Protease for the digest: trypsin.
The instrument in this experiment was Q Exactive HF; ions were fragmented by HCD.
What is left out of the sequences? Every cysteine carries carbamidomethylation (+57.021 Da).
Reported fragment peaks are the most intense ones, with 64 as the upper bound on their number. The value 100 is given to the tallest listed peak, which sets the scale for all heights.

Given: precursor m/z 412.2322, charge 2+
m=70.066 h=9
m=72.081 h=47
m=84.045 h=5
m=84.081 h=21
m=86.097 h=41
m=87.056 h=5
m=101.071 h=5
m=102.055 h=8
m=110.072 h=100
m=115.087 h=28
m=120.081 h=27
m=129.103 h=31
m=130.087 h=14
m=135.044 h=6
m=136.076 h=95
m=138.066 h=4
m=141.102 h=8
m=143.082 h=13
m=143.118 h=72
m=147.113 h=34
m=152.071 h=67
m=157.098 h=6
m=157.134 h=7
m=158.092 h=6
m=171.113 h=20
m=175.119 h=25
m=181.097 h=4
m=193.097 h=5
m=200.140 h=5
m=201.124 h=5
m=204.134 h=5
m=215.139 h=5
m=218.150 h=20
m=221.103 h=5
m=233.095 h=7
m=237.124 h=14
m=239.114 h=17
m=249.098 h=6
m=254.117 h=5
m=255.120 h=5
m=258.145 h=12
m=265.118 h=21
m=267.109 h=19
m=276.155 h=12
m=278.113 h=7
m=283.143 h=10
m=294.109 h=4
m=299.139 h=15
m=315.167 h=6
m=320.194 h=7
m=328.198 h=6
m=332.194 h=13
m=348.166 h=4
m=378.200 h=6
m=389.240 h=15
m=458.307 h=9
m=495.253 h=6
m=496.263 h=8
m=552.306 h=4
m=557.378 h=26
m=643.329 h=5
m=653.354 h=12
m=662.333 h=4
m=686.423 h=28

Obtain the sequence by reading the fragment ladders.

In neutral form, the 2+ precursor at m/z 412.2322 has a mass of 822.450 Da.

Starting from water plus a proton (19.018), the y series reads from the C-terminus:
y1 147.113: +128.095 = K
y2 276.155: +129.042 = E
y3 389.240: +113.085 = L/I
y4 552.306: +163.066 = Y
y5 653.354: +101.048 = T
Step from the final y ion to the whole peptide (MH+): 170.10 = a gap (could be A + V, or G + L/I, in either order)

The steps fix (170.10 Da)TYLEK, where a mass stands for residues that they leave open. L stands for leucine or isoleucine, which have the same mass.

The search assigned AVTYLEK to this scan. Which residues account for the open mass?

Gap 170.10 -> AV (170.106)
Total: 822.449 Da calculated, 822.450 Da from the precursor.

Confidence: 99%
Fragment assignments: 136.08 = immonium Y; 143.12 = a2; 72.08 = immonium V; 86.10 = immonium L/I; 147.11 = y1; 129.10 = y1-18; 84.08 = immonium K-17; 171.11 = b2; 389.24 = y3; 130.09 = y1-17; 258.15 = y2-18; 653.35 = y5; 276.16 = y2; 102.06 = immonium E; 378.20 = int. TYL; 84.05 = immonium E-18; 552.31 = y4